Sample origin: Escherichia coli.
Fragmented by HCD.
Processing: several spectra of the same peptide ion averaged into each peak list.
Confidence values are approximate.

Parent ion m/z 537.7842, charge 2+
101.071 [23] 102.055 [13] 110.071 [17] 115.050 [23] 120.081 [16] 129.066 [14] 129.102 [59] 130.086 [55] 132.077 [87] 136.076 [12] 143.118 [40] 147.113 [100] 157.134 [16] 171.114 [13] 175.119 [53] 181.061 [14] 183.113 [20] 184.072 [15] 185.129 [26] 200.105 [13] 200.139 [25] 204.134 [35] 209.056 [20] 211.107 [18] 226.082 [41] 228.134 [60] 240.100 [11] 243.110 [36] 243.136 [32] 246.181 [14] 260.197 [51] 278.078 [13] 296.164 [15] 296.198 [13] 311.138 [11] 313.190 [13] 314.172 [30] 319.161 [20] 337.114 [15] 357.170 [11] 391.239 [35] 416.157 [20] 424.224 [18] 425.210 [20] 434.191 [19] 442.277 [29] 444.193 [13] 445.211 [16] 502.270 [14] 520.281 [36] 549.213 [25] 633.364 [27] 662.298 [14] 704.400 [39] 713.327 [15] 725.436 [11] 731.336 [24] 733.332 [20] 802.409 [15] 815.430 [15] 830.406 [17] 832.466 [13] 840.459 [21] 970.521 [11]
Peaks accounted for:
mz,ion
147.113,y1 +K
260.197,y2 +L
391.239,y3 +M
520.281,y4 +E
633.364,y5 +L
704.400,y6 +A
832.466,y7 +Q
243.110,b2 +NQ
129.102,y1-H2O
130.086,y1-NH3
502.270,y4-H2O
815.430,y7-NH3
226.082,b2-NH3
296.164,int ALE-H2O
313.190,int QAL
314.172,int ALE
445.211,int ALEM
101.071,imm Q
102.055,imm E
First choice: NQQALEMLK
Assignment confidence: 99%
Chemical formula: C45H79N13O15S
Monoisotopic mass: 1073.5539 Da
Share of listed intensity explained: 40%
Cleavages seen: 7 of 8
Order taken from the database: N1-Q2